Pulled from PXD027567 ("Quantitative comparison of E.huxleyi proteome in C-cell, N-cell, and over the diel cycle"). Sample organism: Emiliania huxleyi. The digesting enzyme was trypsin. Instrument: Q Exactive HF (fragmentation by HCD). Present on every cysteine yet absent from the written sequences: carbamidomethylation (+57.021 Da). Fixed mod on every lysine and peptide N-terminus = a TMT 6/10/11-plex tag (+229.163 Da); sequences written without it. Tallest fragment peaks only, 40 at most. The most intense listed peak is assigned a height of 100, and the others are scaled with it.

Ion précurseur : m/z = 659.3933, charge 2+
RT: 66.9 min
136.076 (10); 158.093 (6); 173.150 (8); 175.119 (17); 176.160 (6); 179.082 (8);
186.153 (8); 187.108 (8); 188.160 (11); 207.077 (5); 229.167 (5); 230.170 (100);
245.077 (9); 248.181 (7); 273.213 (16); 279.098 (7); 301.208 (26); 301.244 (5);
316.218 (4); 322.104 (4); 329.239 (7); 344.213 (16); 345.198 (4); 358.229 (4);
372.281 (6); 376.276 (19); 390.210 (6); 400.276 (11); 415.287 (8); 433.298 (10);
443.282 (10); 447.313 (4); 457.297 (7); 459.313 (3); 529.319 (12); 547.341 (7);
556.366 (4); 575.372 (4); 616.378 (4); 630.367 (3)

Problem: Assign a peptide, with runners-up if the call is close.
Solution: AVEELNGK
Probability: 0.99

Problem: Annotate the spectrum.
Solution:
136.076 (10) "unassigned"; 158.093 (6) "unassigned"; 173.150 (8) "unassigned"; 175.119 (17) "unassigned"; 176.160 (6) "unassigned"; 179.082 (8) "unassigned";
186.153 (8) "unassigned"; 187.108 (8) "unassigned"; 188.160 (11) "unassigned"; 207.077 (5) "unassigned"; 229.167 (5) "unassigned"; 230.170 (100) "tag ion";
245.077 (9) "unassigned"; 248.181 (7) "unassigned"; 273.213 (16) "a1"; 279.098 (7) "unassigned"; 301.208 (26) "b1"; 301.244 (5) "unassigned";
316.218 (4) "unassigned"; 322.104 (4) "unassigned"; 329.239 (7) "unassigned"; 344.213 (16) "unassigned"; 345.198 (4) "unassigned"; 358.229 (4) "unassigned";
372.281 (6) "a2"; 376.276 (19) "y1"; 390.210 (6) "unassigned"; 400.276 (11) "b2"; 415.287 (8) "y2-H2O"; 433.298 (10) "y2";
443.282 (10) "unassigned"; 447.313 (4) "unassigned"; 457.297 (7) "unassigned"; 459.313 (3) "unassigned"; 529.319 (12) "b3"; 547.341 (7) "y3";
556.366 (4) "unassigned"; 575.372 (4) "unassigned"; 616.378 (4) "unassigned"; 630.367 (3) "unassigned"

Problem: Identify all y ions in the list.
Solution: y1, y2 and y3.

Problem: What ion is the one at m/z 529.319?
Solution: The signal at m/z 529.319 is annotated b3: the first 3 residues (AVE), charge 1+.